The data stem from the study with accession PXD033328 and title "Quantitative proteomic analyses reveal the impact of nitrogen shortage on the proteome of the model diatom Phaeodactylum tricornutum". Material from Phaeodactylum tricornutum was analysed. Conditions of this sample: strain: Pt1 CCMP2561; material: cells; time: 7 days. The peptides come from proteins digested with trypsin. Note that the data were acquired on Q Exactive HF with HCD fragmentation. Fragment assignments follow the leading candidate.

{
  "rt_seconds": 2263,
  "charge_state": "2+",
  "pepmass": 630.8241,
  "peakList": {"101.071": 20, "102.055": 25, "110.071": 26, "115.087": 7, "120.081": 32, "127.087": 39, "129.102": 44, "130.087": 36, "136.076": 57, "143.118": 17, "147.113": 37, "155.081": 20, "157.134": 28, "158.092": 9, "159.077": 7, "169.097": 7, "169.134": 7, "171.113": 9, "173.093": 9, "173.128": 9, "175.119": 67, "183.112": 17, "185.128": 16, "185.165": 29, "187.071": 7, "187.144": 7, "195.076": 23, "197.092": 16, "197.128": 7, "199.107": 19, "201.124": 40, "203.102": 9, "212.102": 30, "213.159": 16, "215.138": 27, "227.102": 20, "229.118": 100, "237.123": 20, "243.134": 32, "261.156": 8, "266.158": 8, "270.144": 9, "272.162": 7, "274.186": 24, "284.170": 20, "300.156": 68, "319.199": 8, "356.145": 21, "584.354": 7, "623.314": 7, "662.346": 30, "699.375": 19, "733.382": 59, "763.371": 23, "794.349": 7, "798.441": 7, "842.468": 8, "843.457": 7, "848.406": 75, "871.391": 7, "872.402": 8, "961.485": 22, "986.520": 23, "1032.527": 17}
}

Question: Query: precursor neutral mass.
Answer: Evaluating 2 × (m/z − 1.00728) gives 1259.634 Da.

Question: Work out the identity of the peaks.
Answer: {"y1 +R": 175.119, "y2 +V": 274.186, "y6": 662.346, "y7 +A": 733.382, "y8 +D": 848.406, "y9 +L": 961.485, "y10 +A": 1032.527, "b2 +LD": 229.118, "b3 +A": 300.156, "y1-NH3": 158.092, "a2": 201.124, "a3": 272.162, "Imm-E": 102.055}

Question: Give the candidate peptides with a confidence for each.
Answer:
  LDALDASTAEVR - 99%

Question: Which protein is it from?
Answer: Frustulin 5 (Fru5_1, B7FXR2), residues 109 to 120.

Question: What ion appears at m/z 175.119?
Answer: That peak, m/z 175.119, is y1: the last residue (R), charge 1+.